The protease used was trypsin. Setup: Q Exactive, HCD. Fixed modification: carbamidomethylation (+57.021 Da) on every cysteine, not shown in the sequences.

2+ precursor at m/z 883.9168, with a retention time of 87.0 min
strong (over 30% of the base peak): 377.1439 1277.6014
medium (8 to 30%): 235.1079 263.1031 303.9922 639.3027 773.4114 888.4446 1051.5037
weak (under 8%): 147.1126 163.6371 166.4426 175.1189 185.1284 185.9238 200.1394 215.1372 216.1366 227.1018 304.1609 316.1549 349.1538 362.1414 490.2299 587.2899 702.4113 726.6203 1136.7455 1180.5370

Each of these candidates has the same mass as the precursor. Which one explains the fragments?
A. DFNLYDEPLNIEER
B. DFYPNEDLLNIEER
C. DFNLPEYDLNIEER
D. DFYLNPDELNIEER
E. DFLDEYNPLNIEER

Candidate C, DFNLPEYDLNIEER.

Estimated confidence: 0.99
Fragment matches: 175.1189 y1; 304.1609 y2; 773.4114 y6; 888.4446 y7; 1051.5037 y8; 1180.5370 y9; 1277.6014 y10; 639.3027 y10++; 263.1031 b2; 377.1439 b3; 490.2299 b4; 587.2899 b5; 235.1079 a2; 349.1538 a3; 227.1018 int(PE)